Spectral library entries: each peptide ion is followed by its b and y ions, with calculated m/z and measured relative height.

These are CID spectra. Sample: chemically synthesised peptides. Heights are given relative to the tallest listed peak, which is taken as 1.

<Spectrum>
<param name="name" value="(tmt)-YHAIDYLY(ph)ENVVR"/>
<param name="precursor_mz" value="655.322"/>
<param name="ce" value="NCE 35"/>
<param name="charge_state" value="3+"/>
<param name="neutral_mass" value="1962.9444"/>
<mass>265.650 274.187 301.168 357.710 373.256 393.234 415.224 430.189 486.731 487.299 496.756 530.292 553.298 568.263 601.330 616.341 625.776 674.812 682.318 714.414 739.334 786.366 796.355 829.441 845.889 859.371 895.424 972.455 992.504 1105.588 1135.518 1250.545</mass>
<i>0.080 0.060 0.160 0.110 0.040 0.400 1.000 0.030 0.110 0.190 0.430 0.310 0.220 0.390 0.340 0.320 0.350 0.160 0.080 0.150 0.120 0.040 0.130 0.270 0.170 0.590 0.080 0.220 0.090 0.020 0.160 0.130</i>
<ion>"b2++" "y2" "b3++" "b4++" "y3" "b1" "b5++" "y6++" "y7++" "y4" "b6++" "b2" "b7++" "y8++" "b3" "y5" "y9++" "b8++" "y10++" "b4" "b9++" "y12++" "b10++" "b5" "b11++" "y6" "b12++" "y7" "b6" "b7" "y8" "y9"</ion>
</Spectrum>

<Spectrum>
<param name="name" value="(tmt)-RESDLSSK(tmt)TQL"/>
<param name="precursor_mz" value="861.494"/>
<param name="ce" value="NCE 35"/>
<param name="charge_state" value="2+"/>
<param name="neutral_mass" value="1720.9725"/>
<mass>386.271 515.314 602.346 681.393 717.373 718.466 731.917 795.946 805.498 830.457 892.530 917.489 1004.521 1005.614 1120.641 1207.673 1336.716</mass>
<i>0.060 0.030 0.030 0.110 1.000 0.280 0.110 0.600 0.330 0.140 0.100 0.030 0.060 0.950 0.030 0.080 0.070</i>
<ion>"b1" "b2" "b3" "b8++" "b4" "y4" "b9++" "b10++" "y5" "b5" "y6" "b6" "b7" "y7" "y8" "y9" "y10"</ion>
</Spectrum>

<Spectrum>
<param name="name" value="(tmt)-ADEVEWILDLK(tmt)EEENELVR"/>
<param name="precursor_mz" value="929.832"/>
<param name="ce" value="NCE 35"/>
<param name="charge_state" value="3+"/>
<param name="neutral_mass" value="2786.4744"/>
<mass>301.207 387.271 416.234 444.725 516.314 545.277 630.357 644.345 744.417 759.400 773.388 801.930 858.472 886.006 888.442 915.015 950.527 959.467 1008.054 1015.048 1017.485 1072.551 1079.570 1122.110 1136.591 1185.635 1186.631 1201.112 1244.144 1257.654 1300.662 1307.189 1374.743 1487.827 1602.854 1715.938</mass>
<i>0.040 0.030 0.230 0.010 0.020 0.120 0.170 0.060 1.000 0.190 0.280 0.150 0.110 0.270 0.100 0.090 0.120 0.170 0.110 0.210 0.080 0.260 0.270 0.080 0.060 0.100 0.330 0.250 0.170 0.090 0.390 0.300 0.030 0.010 0.030 0.030</i>
<ion>"b1" "y3" "b2" "y7++" "y4" "b3" "y5" "b4" "y10++" "y6" "b5" "y11++" "y12++" "b11++" "y7" "y13++" "b12++" "b6" "y14++" "b13++" "y8" "b7" "b14++" "y16++" "b15++" "b8" "y17++" "b16++" "y18++" "b17++" "b9" "b18++" "y9" "y10" "y11" "y12"</ion>
</Spectrum>

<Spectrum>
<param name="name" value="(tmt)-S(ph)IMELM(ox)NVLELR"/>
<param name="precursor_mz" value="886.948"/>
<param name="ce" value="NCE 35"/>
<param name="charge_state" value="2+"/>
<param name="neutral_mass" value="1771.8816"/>
<mass>288.203 372.224 397.169 417.246 502.284 510.253 530.330 566.805 629.398 632.325 641.293 688.867 743.441 770.336 890.476 1003.560 1030.455 1132.603 1144.498 1243.567 1263.644 1356.651 1376.728 1485.693 1598.777</mass>
<i>0.420 0.010 0.300 0.160 0.040 0.120 0.400 0.050 0.180 0.100 0.360 0.110 0.670 1.000 0.080 0.640 0.220 0.370 0.130 0.220 0.430 0.170 0.460 0.310 0.130</i>
<ion>"y2" "y6++" "b1" "y3" "y8++" "b2" "y4" "y9++" "y5" "y10++" "b3" "y11++" "y6" "b4" "y7" "y8" "b6" "y9" "b7" "b8" "y10" "b9" "y11" "b10" "b11"</ion>
</Spectrum>

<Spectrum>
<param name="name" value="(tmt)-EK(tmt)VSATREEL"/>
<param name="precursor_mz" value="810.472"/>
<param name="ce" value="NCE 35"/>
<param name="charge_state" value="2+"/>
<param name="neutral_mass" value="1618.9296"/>
<mass>359.213 487.308 537.832 546.288 615.882 631.369 647.336 680.403 716.471 718.373 744.925 805.405 815.539 902.571 904.473 973.608 1074.656 1261.731</mass>
<i>0.060 0.050 0.040 0.050 0.200 0.420 0.040 0.360 0.140 0.080 1.000 0.040 0.050 0.040 0.100 0.050 0.040 0.090</i>
<ion>"b1" "b5++" "b6++" "y4" "b7++" "y9++" "y5" "b8++" "b2" "y6" "b9++" "y7" "b3" "b4" "y8" "b5" "b6" "y9"</ion>
</Spectrum>

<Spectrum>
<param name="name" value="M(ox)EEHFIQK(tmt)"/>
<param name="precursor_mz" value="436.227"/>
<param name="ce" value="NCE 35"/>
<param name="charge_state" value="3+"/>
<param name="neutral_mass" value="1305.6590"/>
<mass>252.671 277.085 309.213 345.631 376.276 382.747 402.173 406.128 451.276 466.203 504.334 515.798 543.187 580.319 617.418 690.255 803.339</mass>
<i>0.162 0.027 0.108 0.108 0.567 0.054 0.297 0.054 0.054 0.162 1.000 0.270 0.081 0.189 0.054 0.216 0.135</i>
<ion>"y2++" "b2" "y3++" "b5++" "y1" "y4++" "b6++" "b3" "y5++" "b7++" "y2" "y6++" "b4" "y7++" "y3" "b5" "b6"</ion>
</Spectrum>

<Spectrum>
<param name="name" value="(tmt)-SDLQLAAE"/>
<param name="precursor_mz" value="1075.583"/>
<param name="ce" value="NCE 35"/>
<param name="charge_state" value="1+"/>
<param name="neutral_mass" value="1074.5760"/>
<mass>317.202 432.229 545.313 673.372 786.456 857.493 928.530</mass>
<i>0.010 0.210 0.120 0.560 0.660 1.000 0.790</i>
<ion>"b1" "b2" "b3" "b4" "b5" "b6" "b7"</ion>
</Spectrum>

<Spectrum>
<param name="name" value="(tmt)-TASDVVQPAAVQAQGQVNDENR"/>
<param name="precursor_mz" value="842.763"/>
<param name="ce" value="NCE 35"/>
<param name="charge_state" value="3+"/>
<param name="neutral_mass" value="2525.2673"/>
<mass>289.162 331.218 373.675 402.255 418.204 437.704 489.287 530.244 533.231 565.763 604.314 629.792 647.274 679.326 703.382 714.845 746.343 750.363 798.890 802.451 862.919 874.401 912.453 930.509 931.423 961.988 1019.501 1027.562 1059.481 1063.017 1098.599 1130.518 1169.636 1258.577 1268.705 1357.646 1396.763 1467.800 1595.859 1596.772</mass>
<i>0.159 0.029 0.014 0.043 0.072 0.043 0.058 0.058 0.217 0.087 0.072 0.159 0.609 0.130 0.174 0.072 0.377 0.116 0.594 0.623 0.116 0.217 0.087 1.000 1.000 0.029 0.014 0.043 0.275 0.029 0.203 0.275 0.101 0.116 0.304 0.043 0.058 0.058 0.029 0.043</i>
<ion>"y2" "b1" "y6++" "b2" "y3" "y7++" "b3" "y9++" "y4" "y10++" "b4" "y11++" "y5" "y12++" "b5" "y13++" "y6" "y14++" "y15++" "b6" "y16++" "y7" "y17++" "b7" "y8" "y18++" "y19++" "b8" "y9" "y20++" "b9" "y10" "b10" "y11" "b11" "y12" "b12" "b13" "b14" "y15"</ion>
</Spectrum>

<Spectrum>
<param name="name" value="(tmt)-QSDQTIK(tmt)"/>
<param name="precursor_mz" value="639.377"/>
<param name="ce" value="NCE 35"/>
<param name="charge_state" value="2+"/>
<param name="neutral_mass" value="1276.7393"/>
<mass>358.229 376.276 417.250 445.261 460.766 489.360 560.288 590.407 688.346 718.466 789.394 833.493 902.478 920.525</mass>
<i>0.170 0.380 0.020 0.090 0.010 0.130 1.000 0.190 0.080 0.630 0.100 0.170 0.270 0.300</i>
<ion>"b1" "y1" "y5++" "b2" "y6++" "y2" "b3" "y3" "b4" "y4" "b5" "y5" "b6" "y6"</ion>
</Spectrum>

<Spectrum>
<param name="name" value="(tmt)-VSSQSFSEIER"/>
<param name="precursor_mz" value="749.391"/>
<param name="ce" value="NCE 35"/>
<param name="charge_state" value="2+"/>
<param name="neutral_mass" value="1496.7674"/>
<mass>304.162 329.239 416.271 417.246 503.303 546.288 585.275 631.361 633.320 718.393 780.389 865.462 867.421 952.494 995.479 1081.536 1082.511 1169.543 1194.620 1323.663</mass>
<i>0.040 0.310 0.150 0.340 0.100 0.050 0.010 0.200 0.100 0.240 0.100 0.210 0.270 0.140 0.120 0.650 0.470 1.000 0.240 0.480</i>
<ion>"y2" "b1" "b2" "y3" "b3" "y4" "y10++" "b4" "y5" "b5" "y6" "b6" "y7" "b7" "y8" "b8" "y9" "y10" "b9" "b10"</ion>
</Spectrum>

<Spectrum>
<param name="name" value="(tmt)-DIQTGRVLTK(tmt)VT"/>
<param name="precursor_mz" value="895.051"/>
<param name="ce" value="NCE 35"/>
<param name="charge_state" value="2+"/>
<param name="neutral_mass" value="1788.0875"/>
<mass>345.197 458.281 576.392 586.340 666.414 677.440 687.387 722.956 744.409 785.988 790.524 835.522 900.510 999.578 1045.693 1102.715 1112.662 1203.762 1213.710 1331.821 1444.905</mass>
<i>0.100 0.040 0.030 0.030 0.030 0.050 0.020 1.000 0.020 0.510 0.050 0.490 0.020 0.020 0.010 0.030 0.110 0.040 0.030 0.030 0.040</i>
<ion>"b1" "b2" "y3" "b3" "y10++" "y4" "b4" "y11++" "b5" "b10++" "y5" "b11++" "b6" "b7" "y7" "y8" "b8" "y9" "b9" "y10" "y11"</ion>
</Spectrum>